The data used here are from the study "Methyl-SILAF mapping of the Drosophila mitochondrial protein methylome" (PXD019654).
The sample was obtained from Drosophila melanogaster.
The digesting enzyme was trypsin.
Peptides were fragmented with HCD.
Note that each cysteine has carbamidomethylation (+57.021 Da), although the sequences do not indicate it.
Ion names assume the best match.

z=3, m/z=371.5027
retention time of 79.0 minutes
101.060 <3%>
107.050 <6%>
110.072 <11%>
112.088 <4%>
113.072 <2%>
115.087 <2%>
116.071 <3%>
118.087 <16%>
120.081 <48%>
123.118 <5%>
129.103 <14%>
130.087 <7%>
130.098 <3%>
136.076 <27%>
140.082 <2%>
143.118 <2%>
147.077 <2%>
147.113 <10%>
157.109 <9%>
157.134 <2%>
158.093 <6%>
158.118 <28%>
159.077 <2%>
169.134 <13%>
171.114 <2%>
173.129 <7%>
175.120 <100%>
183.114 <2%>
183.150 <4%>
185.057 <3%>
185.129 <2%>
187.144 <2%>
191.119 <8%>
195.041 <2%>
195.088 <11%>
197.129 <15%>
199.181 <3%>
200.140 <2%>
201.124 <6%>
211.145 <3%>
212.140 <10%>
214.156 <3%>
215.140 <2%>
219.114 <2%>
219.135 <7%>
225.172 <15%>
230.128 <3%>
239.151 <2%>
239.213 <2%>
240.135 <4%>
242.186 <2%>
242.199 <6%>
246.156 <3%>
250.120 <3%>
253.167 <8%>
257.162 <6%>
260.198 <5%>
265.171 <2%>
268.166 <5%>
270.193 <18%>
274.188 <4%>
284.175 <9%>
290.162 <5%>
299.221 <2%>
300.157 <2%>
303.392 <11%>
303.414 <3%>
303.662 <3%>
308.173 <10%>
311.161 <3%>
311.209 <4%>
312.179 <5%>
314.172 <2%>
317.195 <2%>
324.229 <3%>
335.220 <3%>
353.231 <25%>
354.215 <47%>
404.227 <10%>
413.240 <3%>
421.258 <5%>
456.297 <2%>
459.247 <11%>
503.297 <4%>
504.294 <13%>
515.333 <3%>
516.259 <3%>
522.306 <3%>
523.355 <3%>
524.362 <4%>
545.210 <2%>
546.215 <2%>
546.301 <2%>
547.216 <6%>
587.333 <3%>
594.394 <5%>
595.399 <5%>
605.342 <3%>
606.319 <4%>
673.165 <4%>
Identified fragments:
ion	m/z
y_1+	175.120
Imm-F	120.081
Imm-Y	136.076
y_3+	459.247
Imm-H	110.072
y_1-H2O+	157.109
y_1-NH3+	158.093
y_2+	312.179
y_4+	606.319
Imm-R-NH3	112.088
y_3++	230.128
y_4++	303.662
Best hit: DNNYFFHR
Conf.: good, 85%
Could also be: something unlisted [speculative, 15%]
Mods: none; Elemental formula: C51H65N15O14; Monoisotopic mass: 1111.4835 Da; Share of listed intensity explained: 31%; Bonds covered: 4 of 7